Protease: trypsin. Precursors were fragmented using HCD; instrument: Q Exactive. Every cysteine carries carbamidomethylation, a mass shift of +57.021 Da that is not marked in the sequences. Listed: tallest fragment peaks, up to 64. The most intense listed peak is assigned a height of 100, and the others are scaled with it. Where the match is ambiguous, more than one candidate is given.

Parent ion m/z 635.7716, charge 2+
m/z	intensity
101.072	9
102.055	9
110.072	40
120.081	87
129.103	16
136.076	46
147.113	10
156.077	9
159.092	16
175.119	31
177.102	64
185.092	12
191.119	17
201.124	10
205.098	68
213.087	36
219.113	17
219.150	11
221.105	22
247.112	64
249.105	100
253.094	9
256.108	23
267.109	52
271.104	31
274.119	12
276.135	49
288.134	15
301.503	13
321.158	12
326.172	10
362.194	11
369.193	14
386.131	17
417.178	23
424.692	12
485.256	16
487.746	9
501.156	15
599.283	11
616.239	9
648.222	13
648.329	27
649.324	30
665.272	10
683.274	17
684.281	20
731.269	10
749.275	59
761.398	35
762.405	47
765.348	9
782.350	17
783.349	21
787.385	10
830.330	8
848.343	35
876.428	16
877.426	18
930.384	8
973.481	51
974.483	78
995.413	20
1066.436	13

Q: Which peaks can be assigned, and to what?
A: 110.072 = H immonium, 120.081 = F immonium, 177.102 = a2, 205.098 = b2, 253.094 = y2-H2O, 271.104 = y2, 276.135 = b3, 386.131 = y3, 501.156 = y4, 648.222 = y5, 731.269 = y6-H2O, 749.275 = y6, 830.330 = y7-H2O, 848.343 = y7, 995.413 = y8

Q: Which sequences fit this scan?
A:
1. GFAFVTFDDHD, probability 99%